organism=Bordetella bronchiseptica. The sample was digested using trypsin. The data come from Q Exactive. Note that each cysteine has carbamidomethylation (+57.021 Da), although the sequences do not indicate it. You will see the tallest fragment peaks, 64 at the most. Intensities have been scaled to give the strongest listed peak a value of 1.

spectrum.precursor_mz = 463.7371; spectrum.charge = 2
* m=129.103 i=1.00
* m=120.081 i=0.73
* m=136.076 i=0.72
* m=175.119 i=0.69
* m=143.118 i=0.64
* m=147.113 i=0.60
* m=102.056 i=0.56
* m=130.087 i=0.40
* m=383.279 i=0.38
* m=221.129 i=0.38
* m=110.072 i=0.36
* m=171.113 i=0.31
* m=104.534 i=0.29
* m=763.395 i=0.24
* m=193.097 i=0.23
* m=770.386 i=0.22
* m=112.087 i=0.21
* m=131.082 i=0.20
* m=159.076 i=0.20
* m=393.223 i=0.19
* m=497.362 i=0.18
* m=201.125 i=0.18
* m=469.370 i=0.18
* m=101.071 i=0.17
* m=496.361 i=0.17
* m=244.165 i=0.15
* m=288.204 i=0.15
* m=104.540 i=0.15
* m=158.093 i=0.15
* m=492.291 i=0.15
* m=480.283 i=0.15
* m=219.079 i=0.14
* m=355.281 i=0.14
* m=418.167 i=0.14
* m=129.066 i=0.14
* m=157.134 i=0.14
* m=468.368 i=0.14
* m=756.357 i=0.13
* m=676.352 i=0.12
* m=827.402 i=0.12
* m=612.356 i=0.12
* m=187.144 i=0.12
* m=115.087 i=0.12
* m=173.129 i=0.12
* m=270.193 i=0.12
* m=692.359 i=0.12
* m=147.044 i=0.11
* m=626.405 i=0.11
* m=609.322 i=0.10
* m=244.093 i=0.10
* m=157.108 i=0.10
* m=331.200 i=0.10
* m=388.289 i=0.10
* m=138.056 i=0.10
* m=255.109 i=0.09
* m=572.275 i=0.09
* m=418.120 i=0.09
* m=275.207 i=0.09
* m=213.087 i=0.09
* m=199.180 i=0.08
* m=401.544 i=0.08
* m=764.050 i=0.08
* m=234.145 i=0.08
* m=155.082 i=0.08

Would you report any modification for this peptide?
Yes, it is modified: oxidation on M3.

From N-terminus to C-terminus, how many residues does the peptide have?
8 residues.

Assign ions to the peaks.
147.113: y1 +K; 480.283: y4 +YGI; 609.322: y5 +E; 756.357: y6 +M[Oxidation]; 827.402: y7 +A; 171.113: b2 +VA; 129.103: y1-H2O; 130.087: y1-NH3; 692.359: y6-CH4SO; 763.395: y7-CH4SO; 143.118: a2; 102.056: immonium E; 136.076: immonium Y

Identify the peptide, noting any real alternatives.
{"VAM[Oxidation]EYGIK": "99%"}

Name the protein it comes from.
Small ribosomal subunit protein uS11 (rpsK, Q7WR99), residues 77 to 84.

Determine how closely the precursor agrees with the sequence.
Theoretical m/z = 463.7362, thus error = +1.9 ppm.